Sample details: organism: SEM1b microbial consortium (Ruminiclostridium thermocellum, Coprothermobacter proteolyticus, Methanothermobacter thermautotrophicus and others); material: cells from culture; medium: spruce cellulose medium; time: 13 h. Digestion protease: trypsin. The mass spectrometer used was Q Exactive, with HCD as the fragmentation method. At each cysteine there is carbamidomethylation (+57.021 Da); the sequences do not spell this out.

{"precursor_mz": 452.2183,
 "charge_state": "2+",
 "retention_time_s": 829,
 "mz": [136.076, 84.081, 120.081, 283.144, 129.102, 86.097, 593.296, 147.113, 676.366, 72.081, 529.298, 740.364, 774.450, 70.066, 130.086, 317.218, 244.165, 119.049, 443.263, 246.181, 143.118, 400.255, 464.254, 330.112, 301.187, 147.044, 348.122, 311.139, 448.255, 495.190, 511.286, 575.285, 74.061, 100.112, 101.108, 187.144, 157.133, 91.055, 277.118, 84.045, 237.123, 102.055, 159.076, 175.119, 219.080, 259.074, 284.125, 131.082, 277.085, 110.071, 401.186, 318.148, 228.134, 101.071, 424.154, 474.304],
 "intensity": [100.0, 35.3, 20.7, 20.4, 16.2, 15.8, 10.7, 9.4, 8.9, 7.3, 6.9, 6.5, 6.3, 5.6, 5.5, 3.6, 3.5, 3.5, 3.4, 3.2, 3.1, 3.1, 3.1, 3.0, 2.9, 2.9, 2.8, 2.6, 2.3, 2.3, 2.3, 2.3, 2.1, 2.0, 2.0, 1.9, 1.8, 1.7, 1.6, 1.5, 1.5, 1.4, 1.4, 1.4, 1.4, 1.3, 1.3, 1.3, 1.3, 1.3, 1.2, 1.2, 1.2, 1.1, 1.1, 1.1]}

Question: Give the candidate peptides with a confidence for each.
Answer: YFEM[Oxidation]AVK
ID confidence: secure
Could also be: -

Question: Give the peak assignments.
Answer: 147.113 = y1 | 246.181 = y2 | 317.218 = y3 | 464.254 = y4 | 593.296 = y5 | 740.364 = y6 | 311.139 = b2 | 129.102 = y1-H2O | 130.086 = y1-NH3 | 400.255 = y4-CH4SO | 529.298 = y5-CH4SO | 575.285 = y5-H2O | 676.366 = y6-CH4SO | 283.144 = a2 | 219.080 = int. M[Oxidation]A | 259.074 = int. EM[Oxidation]-H2O | 277.085 = int. EM[Oxidation] | 277.118 = int. FE | 318.148 = int. M[Oxidation]AV | 330.112 = int. EM[Oxidation]A-H2O | 348.122 = int. EM[Oxidation]A | 424.154 = int. FEM[Oxidation] | 495.190 = int. FEM[Oxidation]A | 72.081 = V immonium | 84.045 = E-H2O immonium | 84.081 = K-NH3 immonium | 101.108 = K immonium | 102.055 = E immonium | 120.081 = F immonium | 136.076 = Y immonium

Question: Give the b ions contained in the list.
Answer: b2.

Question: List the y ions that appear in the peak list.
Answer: y1, y2, y3, y4, y5 and y6.

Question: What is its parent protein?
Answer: Small ribosomal subunit protein uS4 (rpsD, A3DJK0, Acetivibrio thermocellus), residues 77 to 83.